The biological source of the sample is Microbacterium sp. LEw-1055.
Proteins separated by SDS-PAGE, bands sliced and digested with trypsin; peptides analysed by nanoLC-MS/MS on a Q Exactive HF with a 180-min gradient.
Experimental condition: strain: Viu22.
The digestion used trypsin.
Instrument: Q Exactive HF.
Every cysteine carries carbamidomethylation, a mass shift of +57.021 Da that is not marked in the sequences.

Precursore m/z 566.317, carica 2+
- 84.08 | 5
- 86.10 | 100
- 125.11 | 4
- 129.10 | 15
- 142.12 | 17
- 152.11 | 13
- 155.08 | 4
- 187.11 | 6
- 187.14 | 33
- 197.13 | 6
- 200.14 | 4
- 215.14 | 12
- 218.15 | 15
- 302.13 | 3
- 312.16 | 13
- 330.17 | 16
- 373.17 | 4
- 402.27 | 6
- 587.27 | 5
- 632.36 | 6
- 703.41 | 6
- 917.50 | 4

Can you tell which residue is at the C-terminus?
That is lysine (K).

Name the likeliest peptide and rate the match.
LTDVATEALAK (confidence 0.99)

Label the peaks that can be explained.
- y_2, 218.15
- y_4, 402.27
- y_6, 632.36
- y_7, 703.41
- y_9, 917.50
- b_2, 215.14
- b_3, 330.17
- y_1-H2O, 129.10
- y_2-H2O, 200.14
- b_2-H2O, 197.13
- b_3-H2O, 312.16
- a_2, 187.14
- int ATE, 302.13
- int ATEA, 373.17
- imm. K-NH3, 84.08
- imm. L/I, 86.10

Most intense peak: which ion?
m/z 86.10, ion imm. L/I, the immonium ion of leucine or isoleucine.

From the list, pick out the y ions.
y2, y4, y6, y7 and y9.

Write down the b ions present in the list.
b2 and b3.

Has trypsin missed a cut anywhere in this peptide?
None were missed.